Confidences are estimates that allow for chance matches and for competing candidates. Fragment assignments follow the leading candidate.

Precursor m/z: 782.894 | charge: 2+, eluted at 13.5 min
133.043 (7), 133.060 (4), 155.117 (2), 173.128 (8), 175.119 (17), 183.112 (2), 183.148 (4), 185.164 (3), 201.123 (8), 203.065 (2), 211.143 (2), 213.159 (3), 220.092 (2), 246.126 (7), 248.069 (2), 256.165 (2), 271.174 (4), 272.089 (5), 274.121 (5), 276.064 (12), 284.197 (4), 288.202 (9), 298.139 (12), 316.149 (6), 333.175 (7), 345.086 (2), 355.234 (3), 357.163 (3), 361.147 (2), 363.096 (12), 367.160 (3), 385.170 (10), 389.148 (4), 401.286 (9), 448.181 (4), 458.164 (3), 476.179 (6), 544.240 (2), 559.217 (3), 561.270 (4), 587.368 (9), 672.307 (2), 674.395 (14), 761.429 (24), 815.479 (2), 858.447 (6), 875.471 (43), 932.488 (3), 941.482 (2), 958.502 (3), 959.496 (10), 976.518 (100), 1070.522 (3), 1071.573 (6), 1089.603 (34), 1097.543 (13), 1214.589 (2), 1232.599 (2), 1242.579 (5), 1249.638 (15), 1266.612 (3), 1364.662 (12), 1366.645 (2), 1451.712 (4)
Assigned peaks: {"175.12": "y1", "288.20": "y2", "401.29": "y3", "587.37": "y4", "674.40": "y5", "761.43": "y6", "875.47": "y7", "976.52": "y8", "1089.60": "y9", "1249.64": "y10", "1364.66": "y11", "201.12": "b2", "316.15": "b3", "476.18": "b4", "271.17": "y2-17", "858.45": "y7-17", "958.50": "y8-18", "959.50": "y8-17", "1232.60": "y10-17", "183.11": "b2-18", "298.14": "b3-18", "672.31": "b6-18", "173.13": "a2", "203.07": "internal-SD", "246.13": "internal-C[Carbamidomethyl]L-28", "248.07": "internal-DC[Carbamidomethyl]-28", "274.12": "internal-C[Carbamidomethyl]L", "276.06": "internal-DC[Carbamidomethyl]", "345.09": "internal-SDC[Carbamidomethyl]-18", "363.10": "internal-SDC[Carbamidomethyl]", "389.15": "internal-DC[Carbamidomethyl]L", "133.04": "C(cam) immonium"}
Suggested sequence: LSDC[Carbamidomethyl]LTNSSWLLR
Reliability: high
Modified residues: carbamidomethylation on C4 | Formula: C67H109N19O22S | Matched intensity: 78% | Bond coverage: 11 of 12 | Order not shown by the fragments: L1-S2

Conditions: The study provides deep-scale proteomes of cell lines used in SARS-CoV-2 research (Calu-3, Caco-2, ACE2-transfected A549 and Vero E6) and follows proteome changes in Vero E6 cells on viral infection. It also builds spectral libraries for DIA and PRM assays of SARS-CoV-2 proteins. The sample was digested using trypsin. Acquisition was done on Orbitrap Fusion Lumos.